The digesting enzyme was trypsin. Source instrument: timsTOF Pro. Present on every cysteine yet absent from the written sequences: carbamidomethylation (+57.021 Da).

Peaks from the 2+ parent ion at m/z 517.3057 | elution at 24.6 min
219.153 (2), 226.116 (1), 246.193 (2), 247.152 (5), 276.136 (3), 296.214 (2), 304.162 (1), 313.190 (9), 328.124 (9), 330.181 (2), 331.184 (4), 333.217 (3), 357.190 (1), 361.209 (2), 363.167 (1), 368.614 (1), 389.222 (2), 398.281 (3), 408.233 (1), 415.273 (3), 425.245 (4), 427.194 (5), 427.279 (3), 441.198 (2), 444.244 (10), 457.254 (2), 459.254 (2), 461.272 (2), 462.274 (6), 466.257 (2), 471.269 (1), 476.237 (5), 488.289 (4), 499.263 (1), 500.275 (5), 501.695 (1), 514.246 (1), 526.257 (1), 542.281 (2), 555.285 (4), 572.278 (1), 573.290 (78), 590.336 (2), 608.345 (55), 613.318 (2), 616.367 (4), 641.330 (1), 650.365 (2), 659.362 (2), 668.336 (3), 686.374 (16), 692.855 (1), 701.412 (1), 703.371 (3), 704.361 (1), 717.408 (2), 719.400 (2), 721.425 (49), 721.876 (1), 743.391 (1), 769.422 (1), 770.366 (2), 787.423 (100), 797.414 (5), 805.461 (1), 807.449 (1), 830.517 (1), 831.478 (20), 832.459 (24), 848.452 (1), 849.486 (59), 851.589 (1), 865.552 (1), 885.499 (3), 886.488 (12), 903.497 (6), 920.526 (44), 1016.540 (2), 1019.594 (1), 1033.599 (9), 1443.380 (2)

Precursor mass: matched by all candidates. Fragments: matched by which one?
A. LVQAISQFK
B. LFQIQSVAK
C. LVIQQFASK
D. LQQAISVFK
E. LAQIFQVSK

E, i.e. LAQIFQVSK.

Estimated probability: 99%
Identified fragments: int(FQ) 276.136 | b3 313.190 | y3 333.217 | y6^2 361.209 | int(QIF) 389.222 | y7^2 425.245 | y4-NH3 444.244 | y4 461.272 | int(IFQV) 488.289 | y5-H2O 590.336 | y5 608.345 | b6 701.412 | y6 721.425 | y7-H2O 831.478 | y7-NH3 832.459 | y7 849.486 | y8-NH3 903.497 | y8 920.526
Probably mixed in: FVTIPDDVK (2+, m/z 517.28): y4 476.237 | y5 573.290 | y6 686.374 | y7 787.423 | y8 886.488